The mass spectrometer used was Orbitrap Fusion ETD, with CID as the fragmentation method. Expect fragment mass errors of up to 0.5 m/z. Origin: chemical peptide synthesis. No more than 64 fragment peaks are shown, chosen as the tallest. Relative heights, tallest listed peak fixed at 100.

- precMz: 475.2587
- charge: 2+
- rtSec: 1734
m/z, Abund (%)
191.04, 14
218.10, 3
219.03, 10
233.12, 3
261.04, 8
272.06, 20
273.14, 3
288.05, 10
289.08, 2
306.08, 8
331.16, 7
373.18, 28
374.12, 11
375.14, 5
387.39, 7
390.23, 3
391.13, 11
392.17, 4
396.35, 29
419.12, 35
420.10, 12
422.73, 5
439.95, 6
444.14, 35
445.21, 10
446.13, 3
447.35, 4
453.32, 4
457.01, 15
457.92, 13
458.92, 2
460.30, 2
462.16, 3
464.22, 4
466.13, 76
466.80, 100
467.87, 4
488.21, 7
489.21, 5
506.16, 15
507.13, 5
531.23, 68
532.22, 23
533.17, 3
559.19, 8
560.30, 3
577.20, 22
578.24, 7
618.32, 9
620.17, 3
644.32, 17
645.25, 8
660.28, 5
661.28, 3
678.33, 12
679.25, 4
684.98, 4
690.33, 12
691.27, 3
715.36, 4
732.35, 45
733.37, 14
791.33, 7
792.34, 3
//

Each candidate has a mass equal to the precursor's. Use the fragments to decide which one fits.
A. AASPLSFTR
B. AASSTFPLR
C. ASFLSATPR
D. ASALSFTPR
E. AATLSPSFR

Choice C (ASFLSATPR).

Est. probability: 99%
Fragment ions:
272.06: y2
288.05: b3-18
306.08: b3
373.18: y3
391.13: a4
396.35: y7^2+
419.12: b4
420.10: b4 M+1
444.14: y4
445.21: y4 M+1
466.13: precursor-18^2+
488.21: b5-18
506.16: b5
507.13: b5 M+1
531.23: y5
532.22: y5 M+1
559.19: b6-18
560.30: b6-18 M+1
577.20: b6
578.24: b6 M+1
644.32: y6
645.25: y6 M+1
660.28: b7-18
661.28: b7-18 M+1
678.33: b7
679.25: b7 M+1
791.33: y7
792.34: y7 M+1